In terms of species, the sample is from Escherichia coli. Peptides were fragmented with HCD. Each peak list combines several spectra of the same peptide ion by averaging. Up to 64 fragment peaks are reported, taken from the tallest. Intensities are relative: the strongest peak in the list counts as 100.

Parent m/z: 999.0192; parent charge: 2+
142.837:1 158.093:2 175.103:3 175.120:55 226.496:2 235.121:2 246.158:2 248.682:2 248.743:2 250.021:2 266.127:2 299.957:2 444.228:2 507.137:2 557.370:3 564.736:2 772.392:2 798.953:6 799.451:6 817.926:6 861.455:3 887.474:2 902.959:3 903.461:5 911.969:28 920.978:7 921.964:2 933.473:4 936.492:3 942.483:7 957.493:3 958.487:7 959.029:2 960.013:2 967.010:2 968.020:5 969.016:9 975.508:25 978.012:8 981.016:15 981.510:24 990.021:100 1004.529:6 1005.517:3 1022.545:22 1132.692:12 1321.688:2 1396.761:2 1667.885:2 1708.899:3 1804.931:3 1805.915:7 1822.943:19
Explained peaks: y1 +R 175.120; y4 +PGD 444.228; y8 772.392; y10 +HL 1022.545; y13 +IAD 1321.688; y17++ 920.978; b8 975.508; b17 1822.943; b17++ 911.969; y1-NH3 158.093; y10-H2O 1004.529; y10-NH3 1005.517; b8-H2O 957.493; b8-NH3 958.487; b17-H2O 1804.931; b17-NH3 1805.915; b17-H2O++ 902.959; b17-NH3++ 903.461; prec-H2O++ 990.021
Call: RRYAEIADHLGLSAPGDR (highly likely)
PTMs: none; Chemical formula: C85H137N29O27; Explained intensity: 67%; Backbone bonds with an ion: 6 of 17; From protein: Bifunctional aldehyde-alcohol dehydrogenase AdhE (adhE, P0A9Q7); Residues: 773-790